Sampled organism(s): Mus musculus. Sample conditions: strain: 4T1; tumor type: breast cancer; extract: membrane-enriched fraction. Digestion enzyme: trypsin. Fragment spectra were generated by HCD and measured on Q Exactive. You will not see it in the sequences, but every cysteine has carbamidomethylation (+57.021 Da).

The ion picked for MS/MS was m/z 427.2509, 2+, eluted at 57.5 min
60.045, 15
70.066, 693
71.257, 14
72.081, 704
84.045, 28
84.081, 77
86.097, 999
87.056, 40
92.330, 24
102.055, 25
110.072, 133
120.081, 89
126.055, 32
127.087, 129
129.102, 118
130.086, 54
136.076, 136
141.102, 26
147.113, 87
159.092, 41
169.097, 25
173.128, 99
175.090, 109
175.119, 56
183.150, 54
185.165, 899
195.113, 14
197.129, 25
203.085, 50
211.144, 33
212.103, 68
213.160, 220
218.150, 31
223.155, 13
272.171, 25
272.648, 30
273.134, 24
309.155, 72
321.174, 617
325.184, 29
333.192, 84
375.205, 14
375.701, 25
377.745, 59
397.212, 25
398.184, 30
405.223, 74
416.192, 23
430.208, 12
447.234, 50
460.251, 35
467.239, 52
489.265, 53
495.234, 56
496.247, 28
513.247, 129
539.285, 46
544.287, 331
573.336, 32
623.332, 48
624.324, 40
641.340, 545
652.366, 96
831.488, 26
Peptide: VLPPNWK
Reliability: 0.99
Formula: C42H64N10O9
Matched intensity: 75%
Cleavages seen: 5 of 6
Precursor neutral mass: 852.487 Da
Residues the ladder does not order: V1-L2
What each peak is: immonium L/I = 86.097, a2 = 185.165, immonium V = 72.081, immonium P = 70.066, y5 2+ = 321.174, y5 = 641.340, y4 = 544.287, b2 = 213.160, y1-H2O = 129.102, y1 = 147.113, y2 = 333.192, immonium K-NH3 = 84.081, internal-PPN = 309.155, internal-PN = 212.103, internal-PPNW = 495.234, y1-NH3 = 130.086, internal-LP-CO = 183.150, y3 = 447.234, immonium W = 159.092, immonium N = 87.056, internal-LP = 211.144, internal-PNW = 398.184, y4 2+ = 272.648, internal-PP = 195.113, y3-NH3 = 430.208